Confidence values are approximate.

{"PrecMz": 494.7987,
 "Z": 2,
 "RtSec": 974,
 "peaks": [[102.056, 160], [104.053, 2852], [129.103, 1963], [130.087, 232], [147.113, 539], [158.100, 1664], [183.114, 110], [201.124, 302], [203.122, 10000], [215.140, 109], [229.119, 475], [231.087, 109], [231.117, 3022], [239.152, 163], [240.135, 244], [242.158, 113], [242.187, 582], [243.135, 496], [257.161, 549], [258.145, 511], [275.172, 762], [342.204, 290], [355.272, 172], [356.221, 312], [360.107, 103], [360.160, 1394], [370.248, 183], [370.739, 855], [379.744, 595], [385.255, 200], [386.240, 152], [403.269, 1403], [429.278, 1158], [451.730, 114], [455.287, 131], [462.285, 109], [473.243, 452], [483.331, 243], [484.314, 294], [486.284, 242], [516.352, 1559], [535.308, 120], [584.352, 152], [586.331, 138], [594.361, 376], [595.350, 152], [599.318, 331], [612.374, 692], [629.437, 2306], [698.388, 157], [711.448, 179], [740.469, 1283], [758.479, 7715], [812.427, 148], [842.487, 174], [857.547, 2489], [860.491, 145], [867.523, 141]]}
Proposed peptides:
1. MVELLKQK (very strong, 99%)
Mods: none
Calculated mass: 987.5787 Da
Precursor mass error: +4.2 ppm
Share of listed intensity explained: 90%
Backbone bonds with an ion: 7 of 7
Neutral mass: 987.583 Da
Order not fixed by the main ion series: none
Assigned peaks: 102.06 E immonium; 104.05 M immonium; 129.10 y1-H2O; 130.09 y1-NH3; 147.11 y1; 201.12 int VE-CO; 203.12 a2; 215.14 int EL-CO; 229.12 int VE; 231.12 b2; 242.19 int LK; 243.14 int EL; 257.16 y2-H2O; 258.15 y2-NH3; 275.17 y2; 342.20 int VEL; 355.27 int LLK; 356.22 int ELL; 360.16 b3; 370.25 int LKQ; 370.74 y6-H2O²⁺; 379.74 y6²⁺; 385.26 y3-H2O; 386.24 y3-NH3; 403.27 y3; 429.28 y7²⁺; 455.29 int VELL; 473.24 b4; 483.33 int LLKQ; 484.31 int ELLK; 486.28 precursor-NH3²⁺; 516.35 y4; 586.33 b5; 629.44 y5; 740.47 y6-H2O; 758.48 y6; 842.49 b7; 857.55 y7

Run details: organism=Desulfofundulus sp. TPOSR. Sample details: strain: TPOSR (DSM 110707); genome: GCF_011393055.1; material: cells; treatment: lactate (20 mM) as electron donor; time: mid-exponential phase. Digestion protease: trypsin. Instrument: Orbitrap Exploris 480, HCD.